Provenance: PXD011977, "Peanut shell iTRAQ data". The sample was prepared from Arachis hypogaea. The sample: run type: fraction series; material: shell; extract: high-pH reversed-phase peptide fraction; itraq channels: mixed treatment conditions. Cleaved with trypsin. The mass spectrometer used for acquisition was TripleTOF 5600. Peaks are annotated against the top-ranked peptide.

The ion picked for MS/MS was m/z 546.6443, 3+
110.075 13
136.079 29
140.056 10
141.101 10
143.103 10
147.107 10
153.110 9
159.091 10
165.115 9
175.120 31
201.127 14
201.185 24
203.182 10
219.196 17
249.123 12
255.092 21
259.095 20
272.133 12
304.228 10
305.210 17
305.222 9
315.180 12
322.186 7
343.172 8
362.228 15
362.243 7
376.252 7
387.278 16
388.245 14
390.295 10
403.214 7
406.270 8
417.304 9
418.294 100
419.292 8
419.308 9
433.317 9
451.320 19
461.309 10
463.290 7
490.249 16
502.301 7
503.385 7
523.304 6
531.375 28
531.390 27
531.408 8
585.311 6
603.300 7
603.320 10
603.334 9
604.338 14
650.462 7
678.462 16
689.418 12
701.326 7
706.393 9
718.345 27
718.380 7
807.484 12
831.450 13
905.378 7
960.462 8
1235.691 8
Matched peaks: y1 +R (175.12), y5 (603.32), y6 +D (718.35), y8 +EL (960.46), b1 +(itraq8)-L (418.29), b2 +L (531.38), b3 +F (678.46), b4 +E (807.48), b8 (1235.69), y2-NH3 (272.13), y5-H2O (585.31), y6-NH3 (701.33), a1 (390.30), a2 (503.39), a3 (650.46), intact tag (305.21)
Candidate: (itraq8)-LLFELDLSNNR
ID confidence: 50%
Other possibilities: (itraq8)-ILFELDLSNNR (confidence 50%)
These differ only by I and L, which have the same mass.